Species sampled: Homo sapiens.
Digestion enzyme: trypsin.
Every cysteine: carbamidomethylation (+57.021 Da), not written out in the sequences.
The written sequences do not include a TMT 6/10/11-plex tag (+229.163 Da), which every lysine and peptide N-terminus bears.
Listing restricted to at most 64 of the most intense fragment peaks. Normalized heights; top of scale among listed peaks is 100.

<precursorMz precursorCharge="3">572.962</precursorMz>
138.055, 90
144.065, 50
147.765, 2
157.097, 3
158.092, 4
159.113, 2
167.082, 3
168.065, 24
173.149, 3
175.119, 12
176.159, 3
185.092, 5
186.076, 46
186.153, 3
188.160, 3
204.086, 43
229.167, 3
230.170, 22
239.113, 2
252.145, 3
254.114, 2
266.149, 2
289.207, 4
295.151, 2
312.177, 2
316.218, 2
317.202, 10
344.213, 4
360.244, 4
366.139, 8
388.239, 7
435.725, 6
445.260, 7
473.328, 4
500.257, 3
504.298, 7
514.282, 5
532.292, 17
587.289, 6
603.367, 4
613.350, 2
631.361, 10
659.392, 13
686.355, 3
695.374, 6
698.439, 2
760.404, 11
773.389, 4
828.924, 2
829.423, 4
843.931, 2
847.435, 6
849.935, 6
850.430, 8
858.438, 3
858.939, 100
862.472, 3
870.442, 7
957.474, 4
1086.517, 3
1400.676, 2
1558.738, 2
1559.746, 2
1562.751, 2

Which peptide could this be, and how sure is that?
SAGSVESPSVSSTHR, 99%

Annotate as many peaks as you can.
158.092: y1-17, 175.119: y1, 230.170: intact tag, 289.207: a1, 295.151: y2-17, 312.177: y2, 317.202: b1, 360.244: a2, 388.239: b2, 435.725: y8^2+, 445.260: b3, 500.257: y4, 504.298: a4, 514.282: b4-18, 532.292: b4, 587.289: y5, 603.367: a5, 613.350: b5-18, 631.361: b5, 686.355: y6, 760.404: b6, 773.389: y7, 829.423: b7-18, 847.435: b7, 858.939: precursor^2+, 870.442: y8, 957.474: y9, 1086.517: y10, 1400.676: y14

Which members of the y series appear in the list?
y1, y2, y4, y5, y6, y7, y8, y9, y10 and y14.

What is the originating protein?
Insulin-like growth factor-binding protein 3 (IGFBP3, P17936), residues 145 to 159.